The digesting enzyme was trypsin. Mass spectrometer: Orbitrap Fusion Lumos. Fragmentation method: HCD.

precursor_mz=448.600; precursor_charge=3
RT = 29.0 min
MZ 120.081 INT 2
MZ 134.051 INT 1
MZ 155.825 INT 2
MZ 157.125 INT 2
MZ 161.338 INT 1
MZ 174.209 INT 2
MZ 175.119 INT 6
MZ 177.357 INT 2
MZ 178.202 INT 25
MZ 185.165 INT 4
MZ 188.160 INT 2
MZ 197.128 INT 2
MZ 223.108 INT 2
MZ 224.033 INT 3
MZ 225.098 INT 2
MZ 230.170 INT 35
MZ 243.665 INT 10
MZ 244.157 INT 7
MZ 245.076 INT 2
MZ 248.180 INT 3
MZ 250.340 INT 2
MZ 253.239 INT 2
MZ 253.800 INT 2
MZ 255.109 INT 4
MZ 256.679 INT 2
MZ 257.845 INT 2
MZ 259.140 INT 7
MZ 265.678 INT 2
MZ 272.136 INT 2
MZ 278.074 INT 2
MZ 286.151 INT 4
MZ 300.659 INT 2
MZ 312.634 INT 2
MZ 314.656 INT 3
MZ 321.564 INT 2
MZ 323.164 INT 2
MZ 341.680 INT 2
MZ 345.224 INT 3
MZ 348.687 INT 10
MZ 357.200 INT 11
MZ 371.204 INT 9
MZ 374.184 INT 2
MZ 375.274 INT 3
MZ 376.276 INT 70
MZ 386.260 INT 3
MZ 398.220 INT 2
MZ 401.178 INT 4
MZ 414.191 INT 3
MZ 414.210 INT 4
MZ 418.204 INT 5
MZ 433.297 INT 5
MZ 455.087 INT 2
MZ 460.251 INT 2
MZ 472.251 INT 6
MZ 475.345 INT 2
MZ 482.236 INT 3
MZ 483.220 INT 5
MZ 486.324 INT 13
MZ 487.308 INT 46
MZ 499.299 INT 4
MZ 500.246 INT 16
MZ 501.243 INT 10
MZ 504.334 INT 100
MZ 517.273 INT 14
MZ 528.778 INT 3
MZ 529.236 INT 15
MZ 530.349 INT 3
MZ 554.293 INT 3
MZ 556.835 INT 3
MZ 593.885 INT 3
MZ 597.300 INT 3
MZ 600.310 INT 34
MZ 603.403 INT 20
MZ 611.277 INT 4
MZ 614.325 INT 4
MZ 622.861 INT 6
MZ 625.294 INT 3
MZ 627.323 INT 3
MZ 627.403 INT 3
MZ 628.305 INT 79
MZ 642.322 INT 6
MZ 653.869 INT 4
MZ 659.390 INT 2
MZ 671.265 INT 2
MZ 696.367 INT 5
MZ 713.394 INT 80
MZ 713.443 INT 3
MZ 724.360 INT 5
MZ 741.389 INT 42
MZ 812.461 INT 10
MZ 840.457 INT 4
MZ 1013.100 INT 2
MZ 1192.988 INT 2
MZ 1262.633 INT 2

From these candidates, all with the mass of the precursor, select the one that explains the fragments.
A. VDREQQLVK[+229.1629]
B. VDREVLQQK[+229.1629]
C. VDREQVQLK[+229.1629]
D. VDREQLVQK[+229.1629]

D, that is, VDREQLVQK[+229.1629]. Number of matched b and y ions: 7 for A, 6 for B, 6 for C and 10 for D.

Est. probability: 0.99
Fragment ions:
y2	504.33
a6	713.39
b5	628.31
y1	376.28
y2-NH3	487.31
b6	741.39
intact tag	230.17
a5	600.31
y3	603.40
b4	500.25
DREQ internal	529.24
y2-H2O	486.32
a7	812.46
b3	371.20
y2-NH3^2	244.16
a4	472.25
y8^2	622.86
b6-NH3	724.36
b4-NH3	483.22
b7	840.46
RE internal	286.15
b5-NH3	611.28
REQ internal	414.21
DRE internal	401.18
b5^2	314.66
y7-NH3^2	556.84
b4-H2O	482.24
DR internal	272.14